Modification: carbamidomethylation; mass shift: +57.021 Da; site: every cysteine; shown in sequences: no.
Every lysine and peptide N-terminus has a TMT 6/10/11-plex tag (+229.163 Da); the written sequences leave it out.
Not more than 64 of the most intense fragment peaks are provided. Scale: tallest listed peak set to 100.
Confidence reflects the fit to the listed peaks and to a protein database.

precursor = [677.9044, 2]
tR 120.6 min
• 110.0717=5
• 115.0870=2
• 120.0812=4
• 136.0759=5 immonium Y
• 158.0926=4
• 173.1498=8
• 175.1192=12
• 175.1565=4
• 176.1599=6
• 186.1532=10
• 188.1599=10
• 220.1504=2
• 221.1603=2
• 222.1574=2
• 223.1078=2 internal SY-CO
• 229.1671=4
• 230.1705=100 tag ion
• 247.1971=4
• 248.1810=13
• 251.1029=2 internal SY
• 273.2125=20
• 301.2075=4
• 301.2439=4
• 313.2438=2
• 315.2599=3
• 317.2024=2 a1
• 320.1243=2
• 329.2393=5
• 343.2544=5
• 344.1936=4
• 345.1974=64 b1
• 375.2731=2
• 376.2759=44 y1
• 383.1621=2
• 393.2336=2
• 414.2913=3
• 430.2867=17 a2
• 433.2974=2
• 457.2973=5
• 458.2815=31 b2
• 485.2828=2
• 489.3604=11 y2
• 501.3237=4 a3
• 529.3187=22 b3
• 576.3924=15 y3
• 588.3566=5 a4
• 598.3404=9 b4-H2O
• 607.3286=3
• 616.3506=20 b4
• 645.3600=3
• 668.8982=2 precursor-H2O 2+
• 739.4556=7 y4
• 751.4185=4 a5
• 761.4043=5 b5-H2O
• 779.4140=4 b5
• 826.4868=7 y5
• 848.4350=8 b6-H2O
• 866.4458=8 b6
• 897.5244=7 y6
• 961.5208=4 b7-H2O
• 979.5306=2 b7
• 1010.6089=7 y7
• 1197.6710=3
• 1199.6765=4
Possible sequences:
* DLASYSIK	99%
PTMs: only the fixed ones
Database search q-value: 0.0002
Species: Emiliania huxleyi
Order taken from the database: none

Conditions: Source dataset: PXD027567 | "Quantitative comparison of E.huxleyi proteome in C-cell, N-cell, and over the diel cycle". The sample originates from Emiliania huxleyi. The protein sample was treated with trypsin for digestion. Data were collected with HCD fragmentation on Q Exactive HF.